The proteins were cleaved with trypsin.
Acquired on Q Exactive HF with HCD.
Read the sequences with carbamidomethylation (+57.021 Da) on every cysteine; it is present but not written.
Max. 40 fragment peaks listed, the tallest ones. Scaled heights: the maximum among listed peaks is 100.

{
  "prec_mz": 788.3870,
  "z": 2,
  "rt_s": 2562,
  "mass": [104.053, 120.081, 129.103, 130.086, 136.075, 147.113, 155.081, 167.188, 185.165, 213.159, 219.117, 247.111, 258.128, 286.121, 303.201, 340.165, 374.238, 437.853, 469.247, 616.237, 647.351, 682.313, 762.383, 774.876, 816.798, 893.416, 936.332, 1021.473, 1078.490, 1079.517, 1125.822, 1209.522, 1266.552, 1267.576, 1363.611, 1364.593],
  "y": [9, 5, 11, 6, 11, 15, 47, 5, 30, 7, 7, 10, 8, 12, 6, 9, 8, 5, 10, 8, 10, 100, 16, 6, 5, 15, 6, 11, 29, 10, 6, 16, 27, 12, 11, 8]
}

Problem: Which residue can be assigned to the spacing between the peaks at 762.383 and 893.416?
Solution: Delta = 131.033; match: methionine (M) (residue mass 131.040).

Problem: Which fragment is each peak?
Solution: 147.113 y1 | 303.201 y3 | 374.238 y4 | 647.351 y6 | 762.383 y7 | 893.416 y8 | 1021.473 y10 | 1078.490 y11 | 1209.522 y12 | 1266.552 y13 | 1363.611 y14 | 682.313 y14 2+ | 213.159 b2 | 129.103 y1-H2O | 130.086 y1-NH3 | 185.165 a2 | 155.081 internal-PG | 286.121 internal-PGM | 104.053 immonium M

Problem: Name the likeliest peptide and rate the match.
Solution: LVPGMGGAMDLCAGVK 0.99